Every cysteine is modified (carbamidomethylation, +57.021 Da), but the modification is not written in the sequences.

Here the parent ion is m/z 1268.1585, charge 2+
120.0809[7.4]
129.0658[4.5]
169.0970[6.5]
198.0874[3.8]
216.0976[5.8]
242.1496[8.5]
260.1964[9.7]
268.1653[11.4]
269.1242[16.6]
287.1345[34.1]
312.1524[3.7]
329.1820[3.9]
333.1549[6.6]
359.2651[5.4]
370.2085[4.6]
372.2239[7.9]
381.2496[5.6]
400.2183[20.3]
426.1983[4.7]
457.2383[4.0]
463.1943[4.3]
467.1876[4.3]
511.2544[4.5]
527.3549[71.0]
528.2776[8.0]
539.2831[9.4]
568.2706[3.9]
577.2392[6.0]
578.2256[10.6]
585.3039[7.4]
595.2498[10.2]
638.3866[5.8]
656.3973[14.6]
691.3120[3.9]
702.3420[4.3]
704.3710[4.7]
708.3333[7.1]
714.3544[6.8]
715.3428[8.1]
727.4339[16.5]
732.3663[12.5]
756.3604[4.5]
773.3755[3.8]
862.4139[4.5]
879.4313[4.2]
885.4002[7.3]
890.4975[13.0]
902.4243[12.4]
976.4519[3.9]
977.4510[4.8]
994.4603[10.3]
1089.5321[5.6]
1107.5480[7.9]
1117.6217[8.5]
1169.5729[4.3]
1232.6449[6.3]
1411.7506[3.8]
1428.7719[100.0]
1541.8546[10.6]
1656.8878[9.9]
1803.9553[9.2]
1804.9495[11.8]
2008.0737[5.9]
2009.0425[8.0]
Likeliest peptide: ASQIQGFFDIPVDNLYAEPAVLK - 0.99
Modifications: none; Elemental formula: C118H179N27O35; Precursor mass error: -1.3 ppm; Intensity explained: 85%; Protein match: Ribose-phosphate pyrophosphokinase 1 (PRPS1, P60891); Organism: Homo sapiens; Order not fixed by the main ion series: A1-Q3, P11-V12, N14-L15, P19-A20, L22-K23
Interpreted peaks:
mz,ion
260.1964,y2
359.2651,y3
527.3549,y5
656.3973,y6
727.4339,y7
890.4975,y8
1117.6217,y10
1232.6449,y11
1428.7719,y13
1541.8546,y14
1656.8878,y15
1803.9553,y16
287.1345,b3
400.2183,b4
528.2776,b5
585.3039,b6
732.3663,b7
879.4313,b8
994.4603,b9
1107.5480,b10
638.3866,y6-H2O
1411.7506,y13-NH3
269.1242,b3-H2O
511.2544,b5-NH3
568.2706,b6-NH3
714.3544,b7-H2O
715.3428,b7-NH3
862.4139,b8-NH3
976.4519,b9-H2O
1089.5321,b10-H2O
372.2239,a4
704.3710,a7
169.0970,int(PA)
198.0874,int(SQ-H2O)
216.0976,int(SQ)
242.1496,int(QI)
268.1653,int(PAV)
312.1524,int(PVD)
329.1820,int(SQI)
333.1549,int(QGF)
370.2085,int(QIQ)
381.2496,int(PAVL)
426.1983,int(PVDN)
457.2383,int(SQIQ)
539.2831,int(PVDNL)
702.3420,int(PVDNLY)
120.0809,F immonium
977.4510,b9-H2O 13C
1804.9495,y16 13C

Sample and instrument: The material is from Homo sapiens. The experiment used HCD for fragmentation.